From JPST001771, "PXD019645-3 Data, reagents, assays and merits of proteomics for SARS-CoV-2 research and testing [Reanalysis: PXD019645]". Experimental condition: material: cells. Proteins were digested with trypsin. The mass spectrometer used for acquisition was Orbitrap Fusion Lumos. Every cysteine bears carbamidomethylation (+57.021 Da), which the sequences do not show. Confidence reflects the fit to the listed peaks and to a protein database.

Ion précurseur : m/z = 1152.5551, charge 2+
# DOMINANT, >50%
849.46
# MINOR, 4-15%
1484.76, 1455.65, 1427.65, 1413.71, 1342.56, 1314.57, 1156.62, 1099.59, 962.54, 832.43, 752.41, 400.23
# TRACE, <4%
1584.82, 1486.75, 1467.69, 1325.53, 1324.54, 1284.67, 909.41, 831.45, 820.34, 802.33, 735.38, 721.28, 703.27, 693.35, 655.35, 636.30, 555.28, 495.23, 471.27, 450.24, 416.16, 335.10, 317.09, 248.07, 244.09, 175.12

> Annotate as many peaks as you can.
y1 = 175.12, y4 = 400.23, y5 = 471.27, y7 = 655.35, y8 = 752.41, y9 = 849.46, y10 = 962.54, y11 = 1099.59, y12 = 1156.62, y13 = 1284.67, y14 = 1413.71, y15 = 1484.76, b2 = 248.07, b3 = 335.10, b7 = 721.28, b8 = 820.34, b13 = 1342.56, b14 = 1455.65, y8-NH3 = 735.38, y9-H2O = 831.45, y9-NH3 = 832.43, b3-H2O = 317.09, b4-H2O = 416.16, b7-H2O = 703.27, b8-H2O = 802.33, b13-H2O = 1324.54, b13-NH3 = 1325.53, a13 = 1314.57, a14 = 1427.65, int. PPPSA = 450.24

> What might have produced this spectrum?
SCSVTDAVAEQGHLPPPSAPAGR 0.99

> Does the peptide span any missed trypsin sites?
Count: 0.

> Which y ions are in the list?
y1, y4, y5, y7, y8, y9, y10, y11, y12, y13, y14 and y15.

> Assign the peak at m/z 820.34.
The peak at m/z 820.34 is the ion b8, which here means the first 8 residues (SCSVTDAV), charge 1+.

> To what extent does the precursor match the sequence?
From the calculated m/z, 1152.5555, an error of -0.3 ppm follows.